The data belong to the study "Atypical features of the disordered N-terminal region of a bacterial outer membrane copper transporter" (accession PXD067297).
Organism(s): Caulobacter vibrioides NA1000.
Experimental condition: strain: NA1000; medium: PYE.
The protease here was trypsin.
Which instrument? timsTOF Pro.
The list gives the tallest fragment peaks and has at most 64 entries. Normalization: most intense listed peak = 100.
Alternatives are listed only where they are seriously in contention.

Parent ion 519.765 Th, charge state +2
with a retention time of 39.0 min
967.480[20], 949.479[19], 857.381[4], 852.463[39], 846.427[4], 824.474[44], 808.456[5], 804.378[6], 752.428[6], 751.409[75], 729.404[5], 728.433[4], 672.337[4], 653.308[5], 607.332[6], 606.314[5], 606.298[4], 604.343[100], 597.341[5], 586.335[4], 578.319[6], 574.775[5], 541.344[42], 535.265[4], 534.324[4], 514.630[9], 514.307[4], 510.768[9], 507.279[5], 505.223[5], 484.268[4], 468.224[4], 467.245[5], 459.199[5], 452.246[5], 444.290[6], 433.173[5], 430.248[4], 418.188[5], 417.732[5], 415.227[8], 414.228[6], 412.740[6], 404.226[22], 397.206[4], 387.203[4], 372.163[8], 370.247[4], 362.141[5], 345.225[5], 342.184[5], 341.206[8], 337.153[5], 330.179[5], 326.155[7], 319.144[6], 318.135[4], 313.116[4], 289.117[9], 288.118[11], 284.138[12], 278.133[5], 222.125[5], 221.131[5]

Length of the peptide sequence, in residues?
Residue count: 9.

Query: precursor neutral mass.
Neutral mass = 2 × (m/z − 1.00728) = 1037.515 Da.

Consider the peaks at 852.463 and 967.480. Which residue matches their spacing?
The gap equals 115.017 and corresponds to aspartate (D), which has a residue mass of 115.027.

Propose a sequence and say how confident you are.
ADTFSLWAK (very strong, 99%)

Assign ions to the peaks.
604.343  y5
751.409  y6
852.463  y7
404.226  y3
967.480  y8
949.479  y8-H2O
288.118  b3
510.768  parent-H2O++
417.732  y7-H2O++
586.335  y5-H2O
387.203  y3-NH3

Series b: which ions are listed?
b3.